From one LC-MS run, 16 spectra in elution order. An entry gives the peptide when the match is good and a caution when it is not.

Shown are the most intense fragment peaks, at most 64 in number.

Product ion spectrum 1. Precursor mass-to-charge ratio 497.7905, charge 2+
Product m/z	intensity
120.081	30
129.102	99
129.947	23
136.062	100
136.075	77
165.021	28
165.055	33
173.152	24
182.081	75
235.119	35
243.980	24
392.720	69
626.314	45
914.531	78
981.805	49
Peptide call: unknown

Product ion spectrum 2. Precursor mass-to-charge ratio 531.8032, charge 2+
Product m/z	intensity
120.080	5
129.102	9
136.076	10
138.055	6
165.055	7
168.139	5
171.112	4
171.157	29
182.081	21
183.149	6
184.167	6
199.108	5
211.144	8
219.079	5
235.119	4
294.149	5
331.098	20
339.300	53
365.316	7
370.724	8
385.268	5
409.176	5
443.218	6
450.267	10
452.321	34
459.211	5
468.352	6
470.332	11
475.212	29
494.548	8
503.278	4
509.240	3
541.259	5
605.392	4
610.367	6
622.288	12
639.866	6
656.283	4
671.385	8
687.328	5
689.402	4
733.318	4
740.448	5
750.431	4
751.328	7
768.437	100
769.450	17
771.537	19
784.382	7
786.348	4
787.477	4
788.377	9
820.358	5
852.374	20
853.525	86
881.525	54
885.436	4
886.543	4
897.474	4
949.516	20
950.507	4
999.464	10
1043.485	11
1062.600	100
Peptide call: IPRKDTGLY
ID confidence: 90%
Formula: C48H79N13O14 | Precursor mass error: +4.6 ppm | Protein match: Cytochrome b5 reductase 4 (CYB5R4, Q7L1T6) | Species: Homo sapiens
Annotation: 182.081 is y1, 949.516 is y8, 211.144 is b2, 610.367 is b5, 768.437 is b7, 881.525 is b8, 750.431 is b7-18, 183.149 is a2, 853.525 is a8, 1062.600 is p, 136.076 is Imm-Y
Likely also present: LPTENVDKM[Oxidation] (2+, m/z 531.76): 294.149 is y2, 409.176 is y3, 622.288 is y5, 751.328 is y6, 852.374 is y7, 897.474 is b8

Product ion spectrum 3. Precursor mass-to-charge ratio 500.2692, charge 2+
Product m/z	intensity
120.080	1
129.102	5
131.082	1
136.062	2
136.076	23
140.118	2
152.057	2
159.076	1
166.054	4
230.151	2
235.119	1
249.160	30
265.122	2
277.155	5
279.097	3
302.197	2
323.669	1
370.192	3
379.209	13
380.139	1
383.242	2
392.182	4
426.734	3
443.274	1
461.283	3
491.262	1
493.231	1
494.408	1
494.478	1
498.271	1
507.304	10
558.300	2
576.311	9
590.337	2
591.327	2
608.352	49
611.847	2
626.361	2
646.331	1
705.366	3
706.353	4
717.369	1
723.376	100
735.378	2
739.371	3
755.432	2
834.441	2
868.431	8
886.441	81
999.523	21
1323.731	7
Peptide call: IYDTKGRF
ID confidence: 98%
Formula: C46H70N12O13 | Precursor mass error: +5.3 ppm | Protein match: Small ribosomal subunit protein eS4, X isoform (RPS4X, P62701) | Species: Homo sapiens
Annotation: 379.209 is y3, 507.304 is y4, 608.352 is y5, 723.376 is y6, 886.441 is y7, 277.155 is b2, 392.182 is b3, 493.231 is b4, 834.441 is b7, 590.337 is y5-18, 591.327 is y5-17, 705.366 is y6-18, 706.353 is y6-17, 868.431 is y7-18, 249.160 is a2, 491.262 is p-18^2+, 999.523 is p, 230.151 is int(TK), 279.097 is int(YD), 443.274 is int(TKGR), 120.080 is Imm-F, 136.076 is Imm-Y

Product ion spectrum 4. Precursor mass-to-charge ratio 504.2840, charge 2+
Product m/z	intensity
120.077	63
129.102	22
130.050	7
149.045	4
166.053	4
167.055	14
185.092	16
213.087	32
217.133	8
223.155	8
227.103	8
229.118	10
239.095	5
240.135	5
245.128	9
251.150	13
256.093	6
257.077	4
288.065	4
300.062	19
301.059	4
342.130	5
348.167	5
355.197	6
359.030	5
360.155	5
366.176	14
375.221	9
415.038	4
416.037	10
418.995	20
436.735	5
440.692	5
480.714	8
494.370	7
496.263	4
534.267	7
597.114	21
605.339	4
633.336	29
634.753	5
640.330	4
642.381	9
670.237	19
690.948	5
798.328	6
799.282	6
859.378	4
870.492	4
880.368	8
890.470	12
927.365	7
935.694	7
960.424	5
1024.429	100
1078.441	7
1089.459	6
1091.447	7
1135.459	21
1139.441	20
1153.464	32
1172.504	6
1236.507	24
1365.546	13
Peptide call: HLDPAVKEV
ID confidence: 95%
Formula: C45H74N12O14 | Precursor mass error: +8.6 ppm | Protein match: Pre-mRNA-processing factor 17 (CDC40, O60508) | Species: Homo sapiens
Annotation: 375.221 is y3, 642.381 is y6, 870.492 is y8, 251.150 is b2, 366.176 is b3, 534.267 is b5, 633.336 is b6, 890.470 is b8, 229.118 is y2-18, 348.167 is b3-18, 436.735 is b8-18^2+, 223.155 is a2, 605.339 is a6

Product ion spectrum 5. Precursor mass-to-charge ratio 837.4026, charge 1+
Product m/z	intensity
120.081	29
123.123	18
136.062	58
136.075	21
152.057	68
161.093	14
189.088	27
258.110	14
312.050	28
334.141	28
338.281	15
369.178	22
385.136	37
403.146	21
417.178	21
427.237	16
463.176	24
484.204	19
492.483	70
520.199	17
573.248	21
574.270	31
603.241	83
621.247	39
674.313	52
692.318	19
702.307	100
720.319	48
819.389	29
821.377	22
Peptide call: FADEGTVV
ID confidence: 90%
Formula: C37H56N8O14 | Precursor mass error: +4.4 ppm | Protein match: Putative E3 ubiquitin-protein ligase UBR7 (UBR7, Q8N806) | Species: Homo sapiens
Annotation: 334.141 is b3, 463.176 is b4, 520.199 is b5, 621.247 is b6, 720.319 is b7, 603.241 is b6-18, 702.307 is b7-18, 692.318 is a7, 819.389 is p-18, 120.081 is Imm-F

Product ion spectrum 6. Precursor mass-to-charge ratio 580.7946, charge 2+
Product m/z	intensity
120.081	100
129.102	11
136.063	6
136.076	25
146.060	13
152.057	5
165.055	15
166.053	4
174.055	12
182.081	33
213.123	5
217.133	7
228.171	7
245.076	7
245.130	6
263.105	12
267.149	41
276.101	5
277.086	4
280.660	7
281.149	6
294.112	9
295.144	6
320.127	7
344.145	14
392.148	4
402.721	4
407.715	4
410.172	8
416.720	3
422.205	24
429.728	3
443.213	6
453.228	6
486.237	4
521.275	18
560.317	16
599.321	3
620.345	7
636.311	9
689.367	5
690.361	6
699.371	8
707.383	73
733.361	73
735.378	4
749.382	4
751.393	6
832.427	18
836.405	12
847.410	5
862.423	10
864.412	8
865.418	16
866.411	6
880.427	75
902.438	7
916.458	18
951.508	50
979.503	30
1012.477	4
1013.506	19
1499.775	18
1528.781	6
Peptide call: none found
A peptide near this m/z would explain some peaks: FFDEVVKQM[Oxidation] (2+, m/z 579.78): 166.053 is y1, 294.112 is y2, 295.144 is b2, 410.172 is b3, 422.205 is y3, 521.275 is y4, 620.345 is y5, 749.382 is y6, 864.412 is y7

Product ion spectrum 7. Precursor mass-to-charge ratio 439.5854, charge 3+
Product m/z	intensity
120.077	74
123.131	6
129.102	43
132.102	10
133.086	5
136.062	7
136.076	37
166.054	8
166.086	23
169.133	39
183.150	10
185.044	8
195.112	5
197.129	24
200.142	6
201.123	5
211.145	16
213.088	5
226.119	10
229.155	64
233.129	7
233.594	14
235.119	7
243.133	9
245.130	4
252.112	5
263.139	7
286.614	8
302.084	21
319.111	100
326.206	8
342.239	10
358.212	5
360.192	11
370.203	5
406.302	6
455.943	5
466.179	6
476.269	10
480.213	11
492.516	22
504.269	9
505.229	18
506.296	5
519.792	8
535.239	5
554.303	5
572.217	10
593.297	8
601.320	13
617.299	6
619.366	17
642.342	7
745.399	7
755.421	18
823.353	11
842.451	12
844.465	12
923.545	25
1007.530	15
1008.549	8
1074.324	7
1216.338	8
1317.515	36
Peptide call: IPVYVKHNISF
ID confidence: 99%
Formula: C64H97N15O15 | Precursor mass error: +4.2 ppm | Protein match: AP-3 complex subunit mu-2 (AP3M2, P53677) | Species: Homo sapiens
Annotation: 166.086 is y1, 617.299 is y5, 745.399 is y6, 844.465 is y7, 1007.530 is y8, 504.269 is y8^2+, 211.145 is b2, 476.269 is b8^2+, 183.150 is a2, 136.076 is Imm-Y

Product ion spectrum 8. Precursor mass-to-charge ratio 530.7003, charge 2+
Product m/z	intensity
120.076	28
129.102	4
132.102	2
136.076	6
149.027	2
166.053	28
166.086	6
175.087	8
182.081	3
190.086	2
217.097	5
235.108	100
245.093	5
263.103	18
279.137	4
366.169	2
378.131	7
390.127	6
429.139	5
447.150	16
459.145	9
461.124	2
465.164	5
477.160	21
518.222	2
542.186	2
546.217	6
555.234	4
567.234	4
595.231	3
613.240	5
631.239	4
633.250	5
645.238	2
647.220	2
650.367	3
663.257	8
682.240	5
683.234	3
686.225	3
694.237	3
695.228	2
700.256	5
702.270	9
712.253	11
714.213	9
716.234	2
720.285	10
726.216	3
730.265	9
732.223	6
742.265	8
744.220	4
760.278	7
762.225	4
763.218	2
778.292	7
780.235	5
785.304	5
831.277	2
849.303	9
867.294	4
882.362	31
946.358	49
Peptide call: unidentified

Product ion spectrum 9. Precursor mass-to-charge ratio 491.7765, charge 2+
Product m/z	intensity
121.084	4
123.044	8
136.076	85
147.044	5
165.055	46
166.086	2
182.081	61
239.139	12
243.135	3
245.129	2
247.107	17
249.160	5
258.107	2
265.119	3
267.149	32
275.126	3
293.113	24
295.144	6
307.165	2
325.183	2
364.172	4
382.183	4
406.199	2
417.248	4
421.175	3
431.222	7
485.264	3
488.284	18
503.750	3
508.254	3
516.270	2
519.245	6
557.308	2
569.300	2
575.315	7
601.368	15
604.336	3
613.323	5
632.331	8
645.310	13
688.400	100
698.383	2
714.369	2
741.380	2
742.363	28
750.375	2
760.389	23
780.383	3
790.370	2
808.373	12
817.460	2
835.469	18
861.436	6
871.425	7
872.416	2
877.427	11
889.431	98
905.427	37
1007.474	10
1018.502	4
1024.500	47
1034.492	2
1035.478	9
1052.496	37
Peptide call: FFSLAERL
ID confidence: 95%
Formula: C47H71N11O12 | Precursor mass error: +10.2 ppm | Protein match: Cyclin-F (CCNF, P41002) | Species: Homo sapiens
Annotation: 417.248 is y3, 488.284 is y4, 601.368 is y5, 688.400 is y6, 835.469 is y7, 295.144 is b2, 817.460 is y7-18, 267.149 is a2
Likely also present: FPHHLQEYIEY (3+, m/z 492.58): 182.081 is y1, 245.129 is b2, 519.245 is b4, 632.331 is b5, 760.389 is b6, 889.431 is b7, 1052.496 is b8

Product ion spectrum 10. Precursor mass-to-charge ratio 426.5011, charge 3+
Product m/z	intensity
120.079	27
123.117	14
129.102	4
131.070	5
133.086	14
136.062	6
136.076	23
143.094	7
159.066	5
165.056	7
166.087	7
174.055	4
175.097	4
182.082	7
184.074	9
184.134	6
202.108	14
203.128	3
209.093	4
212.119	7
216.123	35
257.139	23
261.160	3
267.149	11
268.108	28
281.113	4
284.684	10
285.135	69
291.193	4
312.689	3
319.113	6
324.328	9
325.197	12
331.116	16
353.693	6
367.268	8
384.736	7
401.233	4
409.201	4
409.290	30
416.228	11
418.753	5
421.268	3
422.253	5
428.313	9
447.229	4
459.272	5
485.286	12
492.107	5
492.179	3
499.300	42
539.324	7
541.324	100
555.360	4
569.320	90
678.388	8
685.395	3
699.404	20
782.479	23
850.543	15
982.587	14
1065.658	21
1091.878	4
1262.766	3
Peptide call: no reliable match

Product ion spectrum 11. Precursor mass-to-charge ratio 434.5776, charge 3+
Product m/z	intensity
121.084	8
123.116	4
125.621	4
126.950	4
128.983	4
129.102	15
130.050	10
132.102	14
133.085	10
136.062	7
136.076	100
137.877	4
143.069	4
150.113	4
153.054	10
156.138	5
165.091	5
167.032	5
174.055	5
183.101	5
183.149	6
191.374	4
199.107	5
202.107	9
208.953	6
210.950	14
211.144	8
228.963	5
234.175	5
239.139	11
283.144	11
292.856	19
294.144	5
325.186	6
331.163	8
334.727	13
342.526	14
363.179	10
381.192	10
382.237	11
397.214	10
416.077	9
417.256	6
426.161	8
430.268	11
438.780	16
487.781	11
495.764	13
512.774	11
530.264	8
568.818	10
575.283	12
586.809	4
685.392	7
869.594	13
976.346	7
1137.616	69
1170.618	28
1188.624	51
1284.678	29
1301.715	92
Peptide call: none found

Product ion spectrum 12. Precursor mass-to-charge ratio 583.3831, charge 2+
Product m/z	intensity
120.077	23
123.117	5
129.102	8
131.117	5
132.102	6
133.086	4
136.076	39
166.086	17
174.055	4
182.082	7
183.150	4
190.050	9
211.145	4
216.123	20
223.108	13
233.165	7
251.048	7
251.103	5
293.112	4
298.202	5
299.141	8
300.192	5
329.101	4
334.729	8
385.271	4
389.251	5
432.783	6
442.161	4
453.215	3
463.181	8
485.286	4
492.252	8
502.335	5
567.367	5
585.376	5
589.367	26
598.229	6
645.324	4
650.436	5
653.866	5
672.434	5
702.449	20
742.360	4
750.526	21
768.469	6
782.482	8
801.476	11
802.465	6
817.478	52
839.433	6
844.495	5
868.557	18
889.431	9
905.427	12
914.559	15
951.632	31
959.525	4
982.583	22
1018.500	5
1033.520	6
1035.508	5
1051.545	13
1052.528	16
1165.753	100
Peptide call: no confident match

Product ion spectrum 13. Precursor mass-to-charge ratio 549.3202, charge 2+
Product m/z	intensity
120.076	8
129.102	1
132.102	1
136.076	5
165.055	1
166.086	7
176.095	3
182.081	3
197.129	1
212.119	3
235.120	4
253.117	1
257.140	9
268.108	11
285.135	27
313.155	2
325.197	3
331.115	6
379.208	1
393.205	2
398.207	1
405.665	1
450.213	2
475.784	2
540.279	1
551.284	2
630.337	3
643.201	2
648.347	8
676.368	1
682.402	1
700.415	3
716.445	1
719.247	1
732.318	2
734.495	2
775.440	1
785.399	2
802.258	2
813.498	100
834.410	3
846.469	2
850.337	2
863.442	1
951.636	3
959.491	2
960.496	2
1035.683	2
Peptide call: FHPARPFLL
ID confidence: 90%
Formula: C55H80N14O10 | Precursor mass error: +7.0 ppm | Protein match: Ribosome biogenesis protein BOP1 (BOP1, Q14137) | Species: Homo sapiens
Annotation: 132.102 is y1, 716.445 is y6, 813.498 is y7, 475.784 is y8^2+, 285.135 is b2, 257.140 is a2, 235.120 is int(HP), 325.197 is int(PAR), 682.402 is int(PARPFL)

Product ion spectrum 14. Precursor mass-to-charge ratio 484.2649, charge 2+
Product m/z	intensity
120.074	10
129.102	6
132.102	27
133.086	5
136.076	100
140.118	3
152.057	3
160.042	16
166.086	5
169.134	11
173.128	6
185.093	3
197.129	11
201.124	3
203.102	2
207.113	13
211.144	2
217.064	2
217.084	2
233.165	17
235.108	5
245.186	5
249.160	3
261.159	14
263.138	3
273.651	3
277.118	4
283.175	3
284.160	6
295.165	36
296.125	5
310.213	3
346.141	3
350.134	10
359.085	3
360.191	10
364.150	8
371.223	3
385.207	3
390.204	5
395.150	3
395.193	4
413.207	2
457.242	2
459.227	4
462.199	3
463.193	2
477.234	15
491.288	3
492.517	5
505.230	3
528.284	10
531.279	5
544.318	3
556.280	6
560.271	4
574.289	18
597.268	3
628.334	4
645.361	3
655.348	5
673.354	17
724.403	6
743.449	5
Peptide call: LFESPVYL
ID confidence: 95%
Formula: C48H70N8O13 | Precursor mass error: +9.3 ppm | Protein match: Integrator complex subunit 2 (INTS2, Q9H0H0) | Species: Homo sapiens
Annotation: 132.102 is y1, 295.165 is y2, 491.288 is y4, 261.159 is b2, 390.204 is b3, 477.234 is b4, 574.289 is b5, 673.354 is b6, 459.227 is b4-18, 556.280 is b5-18, 655.348 is b6-18, 233.165 is a2, 645.361 is a6, 169.134 is int(PV-28), 185.093 is int(SP), 197.129 is int(PV), 217.084 is int(ES), 263.138 is int(VY), 277.118 is int(FE), 284.160 is int(SPV), 346.141 is int(FES-18), 360.191 is int(PVY), 364.150 is int(FES), 136.076 is Imm-Y

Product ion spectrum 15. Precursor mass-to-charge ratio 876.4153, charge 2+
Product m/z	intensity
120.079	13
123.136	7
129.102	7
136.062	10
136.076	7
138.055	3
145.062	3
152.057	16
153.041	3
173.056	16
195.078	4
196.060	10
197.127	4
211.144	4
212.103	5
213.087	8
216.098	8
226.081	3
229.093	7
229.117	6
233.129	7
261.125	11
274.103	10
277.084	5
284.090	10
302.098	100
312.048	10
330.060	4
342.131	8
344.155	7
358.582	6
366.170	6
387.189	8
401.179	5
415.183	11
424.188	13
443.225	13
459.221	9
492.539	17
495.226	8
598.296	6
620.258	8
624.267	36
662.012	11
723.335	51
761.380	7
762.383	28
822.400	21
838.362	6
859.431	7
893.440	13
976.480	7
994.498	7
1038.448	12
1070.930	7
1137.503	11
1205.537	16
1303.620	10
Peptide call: DGEIPYYAEVVATNNP
ID confidence: 90%
Formula: C78H114N18O28 | Precursor mass error: +6.3 ppm
Annotation: 344.155 is y3, 173.056 is b2, 302.098 is b3, 415.183 is b4, 838.362 is b7, 1038.448 is b9, 1137.503 is b10, 212.103 is y2-18, 213.087 is y2-17, 284.090 is b3-18, 145.062 is a2, 274.103 is a3, 387.189 is a4, 401.179 is int(ATNN), 424.188 is int(PYY), 495.226 is int(PYYA), 624.267 is int(PYYAE), 723.335 is int(PYYAEV), 136.076 is Imm-Y

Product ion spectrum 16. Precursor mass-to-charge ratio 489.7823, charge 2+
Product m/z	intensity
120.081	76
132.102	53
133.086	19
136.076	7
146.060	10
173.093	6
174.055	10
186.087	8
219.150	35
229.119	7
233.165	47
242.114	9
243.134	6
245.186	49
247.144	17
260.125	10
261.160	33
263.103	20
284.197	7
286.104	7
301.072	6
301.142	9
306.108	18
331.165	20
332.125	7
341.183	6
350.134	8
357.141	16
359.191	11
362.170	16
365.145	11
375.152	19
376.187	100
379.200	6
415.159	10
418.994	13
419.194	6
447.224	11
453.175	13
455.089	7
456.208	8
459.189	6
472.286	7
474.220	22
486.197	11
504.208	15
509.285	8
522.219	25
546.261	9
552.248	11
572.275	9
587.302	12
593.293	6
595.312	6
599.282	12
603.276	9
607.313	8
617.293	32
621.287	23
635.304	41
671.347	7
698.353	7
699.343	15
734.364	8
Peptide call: IFDSTAVLL
ID confidence: 85%
Close rivals: something else (15%)
Formula: C46H75N9O14 | Precursor mass error: +6.8 ppm | Protein match: Solute carrier family 2, facilitated glucose transporter member 6 (SLC2A6, Q9UGQ3) | Species: Homo sapiens
Annotation: 132.102 is y1, 245.186 is y2, 261.160 is b2, 376.187 is b3, 635.304 is b6, 546.261 is b5-18, 617.293 is b6-18, 233.165 is a2, 607.313 is a6, 173.093 is int(TA), 242.114 is int(STA-18), 260.125 is int(STA), 263.103 is int(FD), 284.197 is int(AVL), 332.125 is int(FDS-18), 350.134 is int(FDS), 359.191 is int(STAV), 375.152 is int(DSTA), 120.081 is Imm-F

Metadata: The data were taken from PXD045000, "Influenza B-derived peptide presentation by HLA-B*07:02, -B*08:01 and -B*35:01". This sample is of Homo sapiens origin. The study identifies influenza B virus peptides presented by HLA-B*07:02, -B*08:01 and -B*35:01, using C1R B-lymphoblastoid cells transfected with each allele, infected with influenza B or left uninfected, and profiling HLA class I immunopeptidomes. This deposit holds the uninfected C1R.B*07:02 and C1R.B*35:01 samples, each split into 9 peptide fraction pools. Sample details: strain: C1R.B*35:01; material: B-lymphoblastoid cells; genotype: transfected with HLA-B*35:01; treatment: uninfected; extract: HLA class I peptides immunopurified with W6/32 antibody; fraction: pool 2. A protease was not used on the sample before the peptides were measured. The peptides were measured on Q Exactive.